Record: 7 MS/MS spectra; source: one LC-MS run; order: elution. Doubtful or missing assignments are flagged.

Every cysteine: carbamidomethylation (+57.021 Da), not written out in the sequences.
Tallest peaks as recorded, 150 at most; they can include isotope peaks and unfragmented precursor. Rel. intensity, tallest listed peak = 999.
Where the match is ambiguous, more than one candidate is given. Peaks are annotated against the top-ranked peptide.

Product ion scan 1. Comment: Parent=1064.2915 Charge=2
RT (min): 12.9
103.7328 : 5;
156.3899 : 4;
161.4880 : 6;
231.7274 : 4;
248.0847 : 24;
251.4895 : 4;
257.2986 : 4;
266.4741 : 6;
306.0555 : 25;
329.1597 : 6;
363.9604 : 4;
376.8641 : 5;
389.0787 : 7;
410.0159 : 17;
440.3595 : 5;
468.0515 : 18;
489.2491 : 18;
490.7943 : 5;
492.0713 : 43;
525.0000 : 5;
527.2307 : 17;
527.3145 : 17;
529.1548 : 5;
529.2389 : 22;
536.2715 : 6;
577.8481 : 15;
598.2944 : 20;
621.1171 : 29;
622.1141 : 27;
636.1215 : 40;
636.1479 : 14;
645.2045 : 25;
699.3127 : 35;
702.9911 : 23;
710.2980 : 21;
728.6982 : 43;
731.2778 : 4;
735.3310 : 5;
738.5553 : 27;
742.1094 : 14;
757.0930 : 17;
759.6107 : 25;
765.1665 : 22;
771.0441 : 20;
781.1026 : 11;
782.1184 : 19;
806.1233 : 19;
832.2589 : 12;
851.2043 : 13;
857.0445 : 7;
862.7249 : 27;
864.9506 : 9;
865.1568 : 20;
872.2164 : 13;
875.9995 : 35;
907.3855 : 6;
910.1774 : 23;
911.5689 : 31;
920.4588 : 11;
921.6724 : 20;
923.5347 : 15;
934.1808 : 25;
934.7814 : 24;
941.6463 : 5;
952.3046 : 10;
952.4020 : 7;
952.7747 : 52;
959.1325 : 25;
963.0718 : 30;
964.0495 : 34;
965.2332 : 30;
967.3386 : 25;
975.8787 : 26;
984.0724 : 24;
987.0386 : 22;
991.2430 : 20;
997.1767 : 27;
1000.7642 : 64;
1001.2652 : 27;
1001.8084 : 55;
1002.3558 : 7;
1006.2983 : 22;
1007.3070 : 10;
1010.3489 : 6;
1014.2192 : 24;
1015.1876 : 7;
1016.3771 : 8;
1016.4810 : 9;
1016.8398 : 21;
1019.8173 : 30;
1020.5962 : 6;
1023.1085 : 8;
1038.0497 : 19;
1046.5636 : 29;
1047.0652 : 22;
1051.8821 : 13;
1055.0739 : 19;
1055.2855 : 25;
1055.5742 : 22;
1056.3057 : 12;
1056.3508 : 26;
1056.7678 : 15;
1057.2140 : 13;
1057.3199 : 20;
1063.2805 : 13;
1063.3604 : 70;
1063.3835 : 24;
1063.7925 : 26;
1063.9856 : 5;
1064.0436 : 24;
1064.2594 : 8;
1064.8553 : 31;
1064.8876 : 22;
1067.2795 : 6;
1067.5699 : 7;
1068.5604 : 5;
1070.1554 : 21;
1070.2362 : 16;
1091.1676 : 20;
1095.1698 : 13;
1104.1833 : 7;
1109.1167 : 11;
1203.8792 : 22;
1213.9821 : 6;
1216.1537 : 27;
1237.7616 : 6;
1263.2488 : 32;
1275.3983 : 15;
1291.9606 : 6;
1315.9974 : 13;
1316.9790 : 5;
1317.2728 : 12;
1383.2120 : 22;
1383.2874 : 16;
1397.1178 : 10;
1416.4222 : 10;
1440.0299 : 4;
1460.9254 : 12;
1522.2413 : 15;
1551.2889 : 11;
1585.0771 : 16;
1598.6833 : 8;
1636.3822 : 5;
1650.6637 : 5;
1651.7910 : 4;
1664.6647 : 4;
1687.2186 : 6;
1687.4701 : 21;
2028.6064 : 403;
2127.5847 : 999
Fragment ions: none
Matches: no confident match

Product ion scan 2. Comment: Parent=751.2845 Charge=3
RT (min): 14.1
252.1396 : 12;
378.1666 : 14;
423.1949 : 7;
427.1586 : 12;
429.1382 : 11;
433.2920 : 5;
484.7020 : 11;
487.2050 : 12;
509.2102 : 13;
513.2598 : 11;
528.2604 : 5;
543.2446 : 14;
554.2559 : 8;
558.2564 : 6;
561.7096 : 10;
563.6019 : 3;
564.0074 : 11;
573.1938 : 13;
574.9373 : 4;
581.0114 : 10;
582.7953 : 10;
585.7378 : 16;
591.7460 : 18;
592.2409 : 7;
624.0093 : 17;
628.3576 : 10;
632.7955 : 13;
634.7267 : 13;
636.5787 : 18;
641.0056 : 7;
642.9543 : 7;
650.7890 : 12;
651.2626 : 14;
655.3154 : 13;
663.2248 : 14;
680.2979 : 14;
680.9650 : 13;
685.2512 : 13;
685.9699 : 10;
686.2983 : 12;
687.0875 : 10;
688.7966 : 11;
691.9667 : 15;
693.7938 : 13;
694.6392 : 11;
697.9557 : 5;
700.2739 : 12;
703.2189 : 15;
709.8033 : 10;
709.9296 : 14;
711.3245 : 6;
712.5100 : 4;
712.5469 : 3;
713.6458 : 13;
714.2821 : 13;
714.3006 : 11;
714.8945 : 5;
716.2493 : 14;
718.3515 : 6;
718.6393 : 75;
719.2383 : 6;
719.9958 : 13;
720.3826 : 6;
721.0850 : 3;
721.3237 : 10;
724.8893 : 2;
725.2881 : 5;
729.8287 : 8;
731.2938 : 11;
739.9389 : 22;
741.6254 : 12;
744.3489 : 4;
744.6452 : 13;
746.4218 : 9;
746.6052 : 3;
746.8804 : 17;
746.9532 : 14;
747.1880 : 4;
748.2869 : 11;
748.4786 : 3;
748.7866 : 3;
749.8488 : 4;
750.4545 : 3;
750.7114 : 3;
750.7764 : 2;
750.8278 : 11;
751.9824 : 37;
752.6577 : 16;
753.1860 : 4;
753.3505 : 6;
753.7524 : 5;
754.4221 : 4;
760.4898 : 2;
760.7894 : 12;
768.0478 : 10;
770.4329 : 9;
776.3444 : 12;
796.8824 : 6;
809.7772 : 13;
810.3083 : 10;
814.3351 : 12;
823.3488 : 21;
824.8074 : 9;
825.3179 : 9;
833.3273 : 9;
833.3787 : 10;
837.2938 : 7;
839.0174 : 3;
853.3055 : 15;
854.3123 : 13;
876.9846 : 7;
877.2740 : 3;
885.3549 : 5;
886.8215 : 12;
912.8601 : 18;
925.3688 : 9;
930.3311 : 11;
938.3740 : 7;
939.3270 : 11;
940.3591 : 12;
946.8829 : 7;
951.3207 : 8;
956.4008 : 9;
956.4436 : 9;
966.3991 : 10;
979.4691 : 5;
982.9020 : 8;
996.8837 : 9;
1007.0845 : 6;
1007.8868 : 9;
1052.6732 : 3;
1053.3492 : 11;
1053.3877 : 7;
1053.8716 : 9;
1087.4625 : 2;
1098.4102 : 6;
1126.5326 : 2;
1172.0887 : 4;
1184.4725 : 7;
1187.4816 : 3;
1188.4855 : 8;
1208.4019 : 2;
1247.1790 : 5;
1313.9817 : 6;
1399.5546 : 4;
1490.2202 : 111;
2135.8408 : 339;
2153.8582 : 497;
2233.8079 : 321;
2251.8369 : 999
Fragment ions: 378.1666 [y7-H3PO4^2] | 427.1586 [y7^2] | 429.1382 [y3] | 591.7460 [y10^2] | 634.7267 [b11-H2O^2] | 650.7890 [y12-H3PO4^2] | 700.2739 [b12^2] | 716.2493 [y6] | 748.2869 [y13-H2O^2] | 748.7866 [y13-H2O^2 M+1] | 823.3488 [y15-H3PO4^2] | 824.8074 [b14-NH3^2] | 833.3273 [b14^2] | 853.3055 [y7] | 854.3123 [y7 M+1] | 966.3991 [y8] | 1053.3492 [b9-NH3] | 1053.8716 [y18-NH3^2] | 1188.4855 [b11-H3PO4] | 1399.5546 [b12] | 2251.8369 [parent]
Matches:
#1 QRGS[Phospho]ETDTDSEIHESAS[Phospho]DK (confidence 65%)
#2 QRGS[Phospho]ETDTDSEIHES[Phospho]ASDK (confidence 15%)

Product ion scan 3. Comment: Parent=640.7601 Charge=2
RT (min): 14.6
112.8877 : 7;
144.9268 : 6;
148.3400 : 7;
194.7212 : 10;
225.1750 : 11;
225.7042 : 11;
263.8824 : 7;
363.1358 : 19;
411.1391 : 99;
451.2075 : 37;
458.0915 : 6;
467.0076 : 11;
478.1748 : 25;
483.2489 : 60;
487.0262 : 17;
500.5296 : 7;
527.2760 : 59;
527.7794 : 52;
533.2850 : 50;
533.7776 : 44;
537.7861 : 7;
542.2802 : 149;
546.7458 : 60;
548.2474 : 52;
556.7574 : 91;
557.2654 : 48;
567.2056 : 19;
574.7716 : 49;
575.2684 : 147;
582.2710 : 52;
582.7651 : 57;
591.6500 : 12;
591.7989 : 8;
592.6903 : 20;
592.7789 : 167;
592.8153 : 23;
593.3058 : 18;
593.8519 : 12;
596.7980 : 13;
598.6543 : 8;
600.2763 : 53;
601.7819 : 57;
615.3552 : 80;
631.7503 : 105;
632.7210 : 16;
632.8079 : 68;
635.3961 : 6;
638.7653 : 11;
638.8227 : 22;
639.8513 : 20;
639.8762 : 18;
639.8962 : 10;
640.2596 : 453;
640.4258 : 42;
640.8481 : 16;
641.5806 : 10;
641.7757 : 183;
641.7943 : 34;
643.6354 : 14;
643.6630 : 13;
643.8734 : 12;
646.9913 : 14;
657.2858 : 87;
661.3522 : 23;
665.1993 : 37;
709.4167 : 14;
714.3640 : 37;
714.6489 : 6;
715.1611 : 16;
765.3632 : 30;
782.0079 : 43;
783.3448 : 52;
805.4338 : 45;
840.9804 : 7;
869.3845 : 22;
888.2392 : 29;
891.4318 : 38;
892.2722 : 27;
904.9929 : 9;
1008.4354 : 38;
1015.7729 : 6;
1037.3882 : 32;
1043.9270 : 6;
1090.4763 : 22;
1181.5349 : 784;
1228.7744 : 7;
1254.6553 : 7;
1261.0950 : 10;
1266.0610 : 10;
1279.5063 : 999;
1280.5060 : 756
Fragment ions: 411.1391 [b3] | 548.2474 [y9-H3PO4^2] | 631.7503 [parent-H2O^2] | 783.3448 [y6] | 1008.4354 [b9-H3PO4] | 1037.3882 [y8] | 1280.5060 [parent]
Matches:
#1 SRS[Phospho]SSRS[Phospho]PTR (confidence 15%)
#2 S[Phospho]RSSSRS[Phospho]PTR (confidence 15%)

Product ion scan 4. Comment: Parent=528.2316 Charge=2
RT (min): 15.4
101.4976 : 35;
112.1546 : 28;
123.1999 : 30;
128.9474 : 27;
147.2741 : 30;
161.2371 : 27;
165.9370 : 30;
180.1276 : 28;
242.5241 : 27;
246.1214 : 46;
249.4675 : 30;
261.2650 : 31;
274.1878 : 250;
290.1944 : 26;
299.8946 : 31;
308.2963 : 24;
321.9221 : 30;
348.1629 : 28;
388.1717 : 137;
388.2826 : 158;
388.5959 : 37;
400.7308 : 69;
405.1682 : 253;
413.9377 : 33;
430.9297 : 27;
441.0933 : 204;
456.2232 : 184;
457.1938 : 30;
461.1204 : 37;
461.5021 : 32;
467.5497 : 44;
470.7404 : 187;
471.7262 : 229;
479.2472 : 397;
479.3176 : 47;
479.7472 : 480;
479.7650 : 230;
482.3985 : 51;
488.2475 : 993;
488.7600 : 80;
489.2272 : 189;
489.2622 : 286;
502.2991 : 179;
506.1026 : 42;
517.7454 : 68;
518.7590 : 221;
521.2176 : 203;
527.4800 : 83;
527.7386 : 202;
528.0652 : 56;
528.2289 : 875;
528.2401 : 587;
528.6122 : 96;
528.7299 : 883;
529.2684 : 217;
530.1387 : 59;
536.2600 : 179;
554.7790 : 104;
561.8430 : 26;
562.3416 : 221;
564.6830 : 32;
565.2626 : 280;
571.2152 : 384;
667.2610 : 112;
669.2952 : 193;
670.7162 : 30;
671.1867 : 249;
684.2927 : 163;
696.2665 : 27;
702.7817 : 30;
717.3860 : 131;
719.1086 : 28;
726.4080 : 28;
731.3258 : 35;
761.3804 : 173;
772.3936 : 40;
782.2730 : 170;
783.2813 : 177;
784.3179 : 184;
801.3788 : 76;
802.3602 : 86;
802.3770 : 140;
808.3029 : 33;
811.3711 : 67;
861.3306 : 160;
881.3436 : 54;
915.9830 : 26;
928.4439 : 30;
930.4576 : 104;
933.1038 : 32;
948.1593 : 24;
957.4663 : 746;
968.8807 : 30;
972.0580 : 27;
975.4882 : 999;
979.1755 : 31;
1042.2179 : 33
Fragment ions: 274.1878 [y2] | 502.2991 [y4] | 528.2289 [parent^2] | 528.7299 [parent^2 M+1] | 571.2152 [b5-H3PO4] | 669.2952 [y5] | 684.2927 [b6-H3PO4] | 782.2730 [b6] | 784.3179 [y6] | 801.3788 [y7-H3PO4] | 881.3436 [b7]
Matches:
#1 RDDS[Phospho]DLVR (confidence 90%)
Theoretical neutral mass: 1054.4445 Da; Error: +4.0 ppm; Source protein: Sister chromatid cohesion protein PDS5 homolog B (PDS5B, Q9NTI5)

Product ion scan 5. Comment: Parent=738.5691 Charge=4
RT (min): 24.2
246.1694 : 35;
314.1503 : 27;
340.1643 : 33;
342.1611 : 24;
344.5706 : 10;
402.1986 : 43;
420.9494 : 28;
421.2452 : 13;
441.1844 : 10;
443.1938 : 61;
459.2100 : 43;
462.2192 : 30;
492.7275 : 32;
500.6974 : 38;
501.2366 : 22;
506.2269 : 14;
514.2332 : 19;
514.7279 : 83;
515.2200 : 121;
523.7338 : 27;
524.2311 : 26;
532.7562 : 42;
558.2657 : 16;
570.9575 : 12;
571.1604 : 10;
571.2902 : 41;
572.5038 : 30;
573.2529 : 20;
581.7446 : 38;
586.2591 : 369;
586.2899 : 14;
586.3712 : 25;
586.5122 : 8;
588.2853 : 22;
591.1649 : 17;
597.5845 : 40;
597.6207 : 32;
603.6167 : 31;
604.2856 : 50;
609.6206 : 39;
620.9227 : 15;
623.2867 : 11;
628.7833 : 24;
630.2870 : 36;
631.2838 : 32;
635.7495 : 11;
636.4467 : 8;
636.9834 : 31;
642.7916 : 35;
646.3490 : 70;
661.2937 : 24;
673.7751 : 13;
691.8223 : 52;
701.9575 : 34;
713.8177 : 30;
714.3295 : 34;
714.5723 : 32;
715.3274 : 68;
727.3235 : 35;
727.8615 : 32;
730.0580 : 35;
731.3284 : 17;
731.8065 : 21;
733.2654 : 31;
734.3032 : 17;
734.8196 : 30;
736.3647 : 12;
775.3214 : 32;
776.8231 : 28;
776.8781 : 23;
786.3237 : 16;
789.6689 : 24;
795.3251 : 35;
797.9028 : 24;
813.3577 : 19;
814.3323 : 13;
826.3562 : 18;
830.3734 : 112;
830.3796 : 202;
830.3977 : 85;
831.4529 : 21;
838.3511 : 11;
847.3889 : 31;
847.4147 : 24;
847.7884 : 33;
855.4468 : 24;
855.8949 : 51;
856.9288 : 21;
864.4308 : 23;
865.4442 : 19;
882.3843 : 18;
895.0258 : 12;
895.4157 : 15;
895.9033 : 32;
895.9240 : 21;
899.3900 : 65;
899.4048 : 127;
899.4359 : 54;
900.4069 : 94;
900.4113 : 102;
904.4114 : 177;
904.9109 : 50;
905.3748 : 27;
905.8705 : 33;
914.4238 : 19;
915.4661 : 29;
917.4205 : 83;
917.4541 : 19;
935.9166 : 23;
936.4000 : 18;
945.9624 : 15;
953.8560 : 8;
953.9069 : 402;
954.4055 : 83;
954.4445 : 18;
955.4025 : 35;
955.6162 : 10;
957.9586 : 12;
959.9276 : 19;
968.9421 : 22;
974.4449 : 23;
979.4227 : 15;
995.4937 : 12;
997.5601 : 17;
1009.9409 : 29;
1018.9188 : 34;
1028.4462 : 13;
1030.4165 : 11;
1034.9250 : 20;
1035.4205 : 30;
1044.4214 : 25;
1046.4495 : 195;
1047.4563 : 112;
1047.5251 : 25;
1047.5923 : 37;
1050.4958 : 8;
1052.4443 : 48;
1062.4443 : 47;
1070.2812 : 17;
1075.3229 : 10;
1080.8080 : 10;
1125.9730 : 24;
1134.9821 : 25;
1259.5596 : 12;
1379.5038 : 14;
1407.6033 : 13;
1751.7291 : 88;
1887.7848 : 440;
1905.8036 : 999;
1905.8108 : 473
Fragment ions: 342.1611 [b7^2] | 459.2100 [b9^2] | 514.7279 [b10-H2O^2] | 515.2200 [b5] | 523.7338 [b10^2] | 524.2311 [b10^2 M+1] | 558.2657 [a6] | 586.2591 [b6] | 642.7916 [b13-NH3^2] | 646.3490 [y6] | 691.8223 [y12^2] | 734.3032 [parent-NH3^4] | 775.3214 [y13^2] | 795.3251 [y7-H2O] | 813.3577 [b8-NH3] | 830.3796 [b8] | 855.8949 [y16-H3PO4^2] | 899.4048 [b9-H2O] | 899.4359 [y9-H3PO4] | 900.4069 [b9-H2O M+1] | 900.4113 [b9-H2O M+1] | 904.4114 [y17-H3PO4^2] | 904.9109 [y17-H3PO4^2 M+1] | 917.4205 [b9] | 968.9421 [y18-H3PO4^2] | 979.4227 [y9-H2O] | 1028.4462 [b10-H2O] | 1046.4495 [b10] | 1047.4563 [b10 M+1] | 1052.4443 [y19-H2O^2] | 1125.9730 [y20-H2O^2] | 1134.9821 [y20^2] | 1751.7291 [y15] | 1887.7848 [y17-H2O] | 1905.8036 [y17]
Matches:
#1 RGEGDAPFSEPGTTS[Phospho]TQRPSS[Phospho]PETATK (confidence 45%)
#2 RGEGDAPFSEPGTTST[Phospho]QRPSS[Phospho]PETATK (confidence 15%)
#3 RGEGDAPFSEPGT[Phospho]TSTQRPSS[Phospho]PETATK (confidence 5%)
#4 RGEGDAPFSEPGTTSTQRPS[Phospho]S[Phospho]PETATK (confidence 5%)

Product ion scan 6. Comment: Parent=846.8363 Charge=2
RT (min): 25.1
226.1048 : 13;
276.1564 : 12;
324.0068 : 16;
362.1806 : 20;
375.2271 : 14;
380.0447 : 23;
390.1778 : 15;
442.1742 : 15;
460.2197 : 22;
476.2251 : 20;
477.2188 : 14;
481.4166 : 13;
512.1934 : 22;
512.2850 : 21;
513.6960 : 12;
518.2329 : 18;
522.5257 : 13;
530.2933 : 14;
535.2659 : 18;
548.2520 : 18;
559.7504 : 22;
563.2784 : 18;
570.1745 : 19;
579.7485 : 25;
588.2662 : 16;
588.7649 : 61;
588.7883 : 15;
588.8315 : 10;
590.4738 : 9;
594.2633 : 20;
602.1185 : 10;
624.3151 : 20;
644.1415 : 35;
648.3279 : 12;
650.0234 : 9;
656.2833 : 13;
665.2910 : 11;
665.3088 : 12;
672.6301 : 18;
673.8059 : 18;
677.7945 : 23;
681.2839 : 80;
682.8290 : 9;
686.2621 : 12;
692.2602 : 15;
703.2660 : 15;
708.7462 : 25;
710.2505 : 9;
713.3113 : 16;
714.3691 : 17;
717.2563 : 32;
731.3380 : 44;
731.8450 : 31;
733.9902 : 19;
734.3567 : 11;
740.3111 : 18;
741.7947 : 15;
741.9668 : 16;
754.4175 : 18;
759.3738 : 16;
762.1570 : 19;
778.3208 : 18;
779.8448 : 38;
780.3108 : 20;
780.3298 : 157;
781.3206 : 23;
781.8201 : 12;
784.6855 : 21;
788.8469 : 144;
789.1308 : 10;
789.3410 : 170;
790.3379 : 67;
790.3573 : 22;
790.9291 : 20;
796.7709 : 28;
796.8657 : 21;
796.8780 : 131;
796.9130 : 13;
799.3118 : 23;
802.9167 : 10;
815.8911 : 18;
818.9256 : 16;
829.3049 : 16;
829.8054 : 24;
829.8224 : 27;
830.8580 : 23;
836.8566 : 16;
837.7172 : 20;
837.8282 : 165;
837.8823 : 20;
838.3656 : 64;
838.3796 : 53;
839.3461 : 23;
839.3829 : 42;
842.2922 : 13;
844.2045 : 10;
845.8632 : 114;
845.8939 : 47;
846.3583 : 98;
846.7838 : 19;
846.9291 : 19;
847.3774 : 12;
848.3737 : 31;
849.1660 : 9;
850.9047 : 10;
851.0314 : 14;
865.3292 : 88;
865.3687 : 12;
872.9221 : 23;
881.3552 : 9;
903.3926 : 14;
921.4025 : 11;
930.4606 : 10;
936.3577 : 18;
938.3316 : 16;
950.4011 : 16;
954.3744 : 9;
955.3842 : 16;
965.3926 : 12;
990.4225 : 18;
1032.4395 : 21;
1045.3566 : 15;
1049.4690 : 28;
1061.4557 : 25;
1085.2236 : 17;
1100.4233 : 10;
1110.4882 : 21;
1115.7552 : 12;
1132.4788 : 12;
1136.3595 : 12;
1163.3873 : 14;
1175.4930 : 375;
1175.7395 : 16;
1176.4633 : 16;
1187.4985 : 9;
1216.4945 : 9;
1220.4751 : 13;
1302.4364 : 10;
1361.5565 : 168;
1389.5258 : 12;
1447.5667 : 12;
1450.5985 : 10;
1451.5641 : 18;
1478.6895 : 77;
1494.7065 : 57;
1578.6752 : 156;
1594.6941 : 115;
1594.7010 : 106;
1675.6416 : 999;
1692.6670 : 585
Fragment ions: 276.1564 [y2] | 362.1806 [a3] | 375.2271 [y3] | 390.1778 [b3] | 477.2188 [b4] | 512.2850 [y4] | 559.7504 [y9-H3PO4^2] | 754.4175 [y6] | 837.8282 [parent-H2O^2] | 903.3926 [y7-H2O] | 921.4025 [y7] | 954.3744 [b8-H3PO4] | 1032.4395 [y8-NH3] | 1049.4690 [y8] | 1163.3873 [b9-H2O] | 1220.4751 [b10-H3PO4] | 1692.6670 [parent]
Matches:
#1 QNFSS[Phospho]QS[Phospho]LEHVEK (confidence 85%)
Theoretical neutral mass: 1691.6593 Da; Error: -0.8 ppm; Source protein: DNA excision repair protein ERCC-6-like (ERCC6L, Q2NKX8)

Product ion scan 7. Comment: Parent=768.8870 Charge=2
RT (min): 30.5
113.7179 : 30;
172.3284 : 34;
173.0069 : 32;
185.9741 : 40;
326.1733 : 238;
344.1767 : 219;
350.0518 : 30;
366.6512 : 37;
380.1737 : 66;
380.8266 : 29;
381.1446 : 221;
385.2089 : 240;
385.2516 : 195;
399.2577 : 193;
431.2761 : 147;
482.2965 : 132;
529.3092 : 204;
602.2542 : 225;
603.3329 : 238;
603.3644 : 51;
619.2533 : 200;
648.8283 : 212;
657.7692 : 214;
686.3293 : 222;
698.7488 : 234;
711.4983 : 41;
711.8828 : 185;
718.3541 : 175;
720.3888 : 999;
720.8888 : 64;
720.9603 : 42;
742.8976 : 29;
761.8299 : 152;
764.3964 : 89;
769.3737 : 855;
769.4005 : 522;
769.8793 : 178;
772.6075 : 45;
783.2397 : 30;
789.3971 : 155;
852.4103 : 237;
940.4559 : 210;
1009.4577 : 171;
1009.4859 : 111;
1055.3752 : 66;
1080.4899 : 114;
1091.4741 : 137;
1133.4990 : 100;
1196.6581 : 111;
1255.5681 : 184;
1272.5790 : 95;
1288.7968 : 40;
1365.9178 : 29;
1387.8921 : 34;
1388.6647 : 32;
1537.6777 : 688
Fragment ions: 326.1733 [b3-H2O] | 344.1767 [b3] | 385.2516 [y3] | 1009.4577 [y9] | 1080.4899 [y10] | 1196.6581 [y12-H3PO4]
Matches:
#1 IETIAASST[Phospho]PTPIR (confidence 25%)
#2 IETIAASSTPT[Phospho]PIR (confidence 25%)
#3 IETIAASS[Phospho]TPTPIR (confidence 20%)
#4 IETIAAS[Phospho]STPTPIR (confidence 15%)
Source protein: Arf-GAP with GTPase, ANK repeat and PH domain-containing protein 3 (AGAP3, Q96P47)

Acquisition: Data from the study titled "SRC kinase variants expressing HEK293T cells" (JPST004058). Material from Homo sapiens was analysed. The sample: strain: HEK293T; material: cell lysate; extract: TiO2 phosphopeptide enrichment. The proteins underwent trypsin digestion.